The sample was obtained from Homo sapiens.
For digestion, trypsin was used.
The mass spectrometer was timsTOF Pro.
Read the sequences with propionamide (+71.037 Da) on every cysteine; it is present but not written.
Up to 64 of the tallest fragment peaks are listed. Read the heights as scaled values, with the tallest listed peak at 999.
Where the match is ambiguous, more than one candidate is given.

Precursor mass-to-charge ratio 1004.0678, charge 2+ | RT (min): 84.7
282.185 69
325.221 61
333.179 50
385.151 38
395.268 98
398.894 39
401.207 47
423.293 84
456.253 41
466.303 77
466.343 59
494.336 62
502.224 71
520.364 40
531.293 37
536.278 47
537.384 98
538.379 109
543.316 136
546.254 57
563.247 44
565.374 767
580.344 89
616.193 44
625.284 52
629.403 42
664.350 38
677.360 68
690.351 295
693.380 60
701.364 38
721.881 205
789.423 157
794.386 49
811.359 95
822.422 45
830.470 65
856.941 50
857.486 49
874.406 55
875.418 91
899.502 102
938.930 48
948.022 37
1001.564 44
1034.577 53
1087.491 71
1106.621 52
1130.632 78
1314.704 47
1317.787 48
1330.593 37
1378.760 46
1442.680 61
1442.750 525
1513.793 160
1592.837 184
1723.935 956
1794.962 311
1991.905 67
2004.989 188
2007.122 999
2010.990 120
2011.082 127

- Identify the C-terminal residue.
  Lysine (K).

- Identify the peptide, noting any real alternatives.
  LVAPLAPDTQVLVM[+15.9949]PLADK (near certain, 99%)

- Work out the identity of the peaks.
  [(333.18, "y3"), (466.34, "a5"), (494.34, "b5"), (543.32, "y5"), (565.37, "b6"), (664.35, "y12-18^2"), (690.35, "y6"), (721.88, "y13^2"), (789.42, "y7"), (1001.56, "y9"), (1317.79, "b13"), (1378.76, "y13-64"), (1442.75, "y13"), (1513.79, "y14"), (1723.94, "y16"), (1794.96, "y17"), (2007.12, "parent")]

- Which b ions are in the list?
  b5, b6 and b13.

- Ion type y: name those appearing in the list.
  y3, y5, y6, y7, y9, y13, y14, y16 and y17.

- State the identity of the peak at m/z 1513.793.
  The peak at m/z 1513.793 comes from y14, that is, the last 14 residues (APDTQVLVMPLADK), charge 1+.